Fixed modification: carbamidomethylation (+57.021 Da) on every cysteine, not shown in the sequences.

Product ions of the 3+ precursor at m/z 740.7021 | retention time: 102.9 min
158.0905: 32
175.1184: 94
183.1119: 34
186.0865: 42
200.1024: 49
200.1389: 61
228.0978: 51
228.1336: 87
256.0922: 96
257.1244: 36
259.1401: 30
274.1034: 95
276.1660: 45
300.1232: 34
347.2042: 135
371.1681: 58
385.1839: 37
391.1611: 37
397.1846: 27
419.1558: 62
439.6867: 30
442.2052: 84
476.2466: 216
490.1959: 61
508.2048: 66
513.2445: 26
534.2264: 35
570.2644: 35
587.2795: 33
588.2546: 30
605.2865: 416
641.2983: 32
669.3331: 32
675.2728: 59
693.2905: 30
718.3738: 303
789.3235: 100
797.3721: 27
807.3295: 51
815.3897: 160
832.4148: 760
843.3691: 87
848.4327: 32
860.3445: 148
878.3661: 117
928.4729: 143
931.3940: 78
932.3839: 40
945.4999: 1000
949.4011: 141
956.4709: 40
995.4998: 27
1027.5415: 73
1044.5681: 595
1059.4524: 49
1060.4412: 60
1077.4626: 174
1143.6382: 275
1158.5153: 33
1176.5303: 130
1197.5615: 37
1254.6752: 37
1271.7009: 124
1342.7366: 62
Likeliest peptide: DGTYAGQNAAQVVLNLEEATR
Conf.: high, 99%
Not ruled out: n/a
Monoisotopic mass: 2219.0818 Da | Mass error: +1.2 ppm | Share of listed intensity explained: 88% | Backbone bonds with an ion: 16 of 20 | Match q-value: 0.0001 | From protein: SCP domain-containing protein (g.18534, A0A1B6GYN1) | Precursor neutral mass: 2219.084 Da
Labelled peaks: 945.4999 = y8 | 832.4148 = y7 | 1044.5681 = y9 | 605.2865 = y5 | 718.3738 = y6 | 1143.6382 = y10 | 476.2466 = y4 | 1077.4626 = b11 | 815.3897 = y7-17 | 928.4729 = y8-17 | 949.4011 = b10 | 347.2042 = y3 | 1176.5303 = b12 | 1271.7009 = y11 | 878.3661 = b9 | 789.3235 = b8-18 | 256.0922 = b3-18 | 274.1034 = b3 | 175.1184 = y1 | 228.1336 = internal QV | 931.3940 = b10-18 | 1027.5415 = y9-17 | 508.2048 = b5 | 419.1558 = b4-18 | 1342.7366 = y12 | 200.1389 = internal QV-28 | 490.1959 = b5-18 | 1060.4412 = b11-17 | 675.2728 = b7-18 | 371.1681 = internal AGQN | 807.3295 = b8 | 1059.4524 = b11-18 | 200.1024 = internal AQ | 276.1660 = y2 | 186.0865 = internal GQ | 932.3839 = b10-17 | 385.1839 = internal QNAA | 1254.6752 = y11-17 | 257.1244 = internal AGQ | 587.2795 = y5-18 | 1158.5153 = b12-18 | 158.0905 = y1-17 | 848.4327 = y16-17(2+) | 259.1401 = y2-17 | 693.2905 = b7

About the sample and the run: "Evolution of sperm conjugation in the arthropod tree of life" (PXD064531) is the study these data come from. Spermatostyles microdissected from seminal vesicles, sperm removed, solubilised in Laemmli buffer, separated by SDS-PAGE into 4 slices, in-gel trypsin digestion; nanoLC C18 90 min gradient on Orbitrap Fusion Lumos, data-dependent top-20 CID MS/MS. Sample details: organism: Cuerna striata; material: spermatostyles (pooled from several males); extract: SDS-PAGE gel slice, in-gel tryptic digest; fraction: gel slice 3. Proteins were proteolysed with trypsin. MS used: Orbitrap Fusion Lumos.